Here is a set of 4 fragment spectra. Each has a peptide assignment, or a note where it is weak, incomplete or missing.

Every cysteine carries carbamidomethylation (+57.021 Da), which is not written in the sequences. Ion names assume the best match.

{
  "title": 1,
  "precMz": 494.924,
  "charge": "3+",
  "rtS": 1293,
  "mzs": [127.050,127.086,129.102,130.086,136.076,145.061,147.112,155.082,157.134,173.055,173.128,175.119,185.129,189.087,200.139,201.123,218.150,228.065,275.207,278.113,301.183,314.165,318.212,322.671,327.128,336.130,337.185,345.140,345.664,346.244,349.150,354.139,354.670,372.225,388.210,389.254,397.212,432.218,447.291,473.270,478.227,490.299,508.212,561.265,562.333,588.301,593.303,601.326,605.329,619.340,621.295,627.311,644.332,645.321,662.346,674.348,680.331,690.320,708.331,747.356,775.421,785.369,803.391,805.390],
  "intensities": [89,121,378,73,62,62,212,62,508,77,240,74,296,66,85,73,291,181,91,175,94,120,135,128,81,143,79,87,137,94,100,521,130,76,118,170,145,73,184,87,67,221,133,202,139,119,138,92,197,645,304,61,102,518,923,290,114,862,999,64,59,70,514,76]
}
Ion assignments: 147.112 is y1, 318.212 is y2, 389.254 is y3, 490.299 is y4, 605.329 is y5, 662.346 is y6, 775.421 is y7, 354.139 is b3, 508.212 is b5, 621.295 is b6, 708.331 is b7, 354.670 is b7 2+, 129.102 is y1-H2O, 130.086 is y1-NH3, 301.183 is y2-NH3, 372.225 is y3-NH3, 473.270 is y4-NH3, 588.301 is y5-NH3, 644.332 is y6-H2O, 645.321 is y6-NH3, 322.671 is y6-H2O 2+, 336.130 is b3-H2O, 690.320 is b7-H2O, 345.664 is b7-H2O 2+, 803.391 is b8-H2O, 189.087 is a2, 593.303 is a6, 680.331 is a7, 127.086 is internal-PG-CO, 145.061 is internal-GD-CO, 155.082 is internal-PG, 173.055 is internal-GD, 173.128 is internal-LS-CO, 201.123 is internal-LS, 345.140 is internal-GDTA
Assignment: SEHPGLSIGDTAK(+43.01)K - probable
Mods: carbamylation on K13 | Neutral mass: 1481.750 Da

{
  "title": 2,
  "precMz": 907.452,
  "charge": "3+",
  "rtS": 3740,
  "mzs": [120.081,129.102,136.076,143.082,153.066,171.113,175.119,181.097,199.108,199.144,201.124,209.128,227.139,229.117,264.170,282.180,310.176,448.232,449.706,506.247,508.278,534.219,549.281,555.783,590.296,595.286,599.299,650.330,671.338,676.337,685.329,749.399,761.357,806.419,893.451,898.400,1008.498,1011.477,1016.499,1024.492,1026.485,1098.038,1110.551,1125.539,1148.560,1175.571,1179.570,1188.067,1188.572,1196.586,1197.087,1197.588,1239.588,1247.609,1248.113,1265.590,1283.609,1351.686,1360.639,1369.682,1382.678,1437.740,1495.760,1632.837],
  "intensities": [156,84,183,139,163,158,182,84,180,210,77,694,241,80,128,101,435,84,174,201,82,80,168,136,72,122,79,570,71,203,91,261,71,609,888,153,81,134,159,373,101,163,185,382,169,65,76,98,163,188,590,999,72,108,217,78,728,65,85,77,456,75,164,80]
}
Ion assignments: 175.119 is y1, 448.232 is y3, 549.281 is y4, 650.330 is y5, 749.399 is y6, 806.419 is y7, 893.451 is y8, 1024.492 is y9, 1125.539 is y10, 1196.586 is y11, 1283.609 is y12, 1382.678 is y13, 1495.760 is y14, 1016.499 is y19 2+, 1098.038 is y20 2+, 1148.560 is y21 2+, 1197.087 is y22 2+, 1247.609 is y23 2+, 227.139 is b2, 1437.740 is b13, 1265.590 is y12-H2O, 1188.572 is y22-NH3 2+, 209.128 is b2-H2O, 310.176 is b3-H2O, 508.278 is b5-H2O, 671.338 is b6-H2O, 199.144 is a2, 171.113 is internal-TP-CO, 181.097 is internal-TP-H2O, 199.108 is internal-TP, 201.124 is internal-VT, 229.117 is internal-DL, 534.219 is internal-PTYGD, 136.076 is immonium Y, 1197.588 is y22 2+ isotope, 1248.113 is y23 2+ isotope
Assignment: LP(+15.99)TPTYGDLNHLVSATMSGVTTCLR - likely
Neutral mass: 2719.334 Da

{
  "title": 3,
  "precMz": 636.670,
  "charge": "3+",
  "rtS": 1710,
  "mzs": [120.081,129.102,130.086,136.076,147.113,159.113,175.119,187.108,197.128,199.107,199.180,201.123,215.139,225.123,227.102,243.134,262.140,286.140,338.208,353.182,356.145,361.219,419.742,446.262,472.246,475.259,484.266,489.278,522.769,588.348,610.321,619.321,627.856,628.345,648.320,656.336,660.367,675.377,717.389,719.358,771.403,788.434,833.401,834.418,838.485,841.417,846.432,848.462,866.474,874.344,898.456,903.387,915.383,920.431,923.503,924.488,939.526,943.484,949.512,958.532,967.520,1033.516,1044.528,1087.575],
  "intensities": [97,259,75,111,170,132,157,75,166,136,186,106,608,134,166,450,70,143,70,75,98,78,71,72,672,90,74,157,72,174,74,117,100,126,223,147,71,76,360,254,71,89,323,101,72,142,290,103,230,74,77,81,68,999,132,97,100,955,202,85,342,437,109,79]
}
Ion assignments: 147.113 is y1, 262.140 is y2, 446.262 is y4, 648.320 is y6, 719.358 is y7, 833.401 is y8, 920.431 is y9, 1033.516 is y10, 243.134 is b2, 129.102 is y1-H2O, 130.086 is y1-NH3, 225.123 is b2-H2O, 215.139 is a2, 120.081 is immonium F
Assignment: EIFLQELISNASDALDK via the M+2 peak - confident
Mods: none | Neutral mass: 1906.988 Da (M+2 peak)

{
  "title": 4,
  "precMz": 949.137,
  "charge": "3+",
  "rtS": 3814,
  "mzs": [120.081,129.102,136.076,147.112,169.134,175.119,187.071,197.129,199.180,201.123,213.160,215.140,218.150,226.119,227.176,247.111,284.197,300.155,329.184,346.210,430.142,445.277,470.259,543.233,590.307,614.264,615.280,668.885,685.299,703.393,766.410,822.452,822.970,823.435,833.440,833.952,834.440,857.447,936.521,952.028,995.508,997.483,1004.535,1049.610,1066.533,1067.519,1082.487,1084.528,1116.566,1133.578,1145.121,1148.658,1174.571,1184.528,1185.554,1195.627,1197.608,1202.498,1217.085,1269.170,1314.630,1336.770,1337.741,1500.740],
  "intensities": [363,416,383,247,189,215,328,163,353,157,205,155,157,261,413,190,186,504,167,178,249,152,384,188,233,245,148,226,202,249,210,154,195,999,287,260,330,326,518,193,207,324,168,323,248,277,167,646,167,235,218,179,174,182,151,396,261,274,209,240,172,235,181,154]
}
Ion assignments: 147.112 is y1, 218.150 is y2, 346.210 is y3, 445.277 is y4, 766.410 is y7, 823.435 is y8, 936.521 is y9, 1049.610 is y10, 1148.658 is y11, 833.440 is y16 2+, 1217.085 is y22 2+, 187.071 is b2, 300.155 is b3, 129.102 is y1-H2O, 201.123 is y2-NH3, 329.184 is y3-NH3, 284.197 is internal-GIL, 136.076 is immonium Y
Assignment: EGILSDEIYCPPETAVLLGSYAVQAK + a sodium ion in place of a proton (+21.982 Da) (site open) - probable
Neutral mass: 2844.389 Da

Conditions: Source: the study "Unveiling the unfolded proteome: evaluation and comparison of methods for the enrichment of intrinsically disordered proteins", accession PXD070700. The sample comes from Homo sapiens. The study evaluates pre-fractionation methods for enriching intrinsically disordered proteins, which resist aggregation under harsh conditions. MDA-MB-231 breast cancer cells were extracted with perchloric acid (or heat) and compared with a total protein extract by label-free proteomics. Digestion enzyme: trypsin. Run on Orbitrap Exploris 240, fragmented with HCD.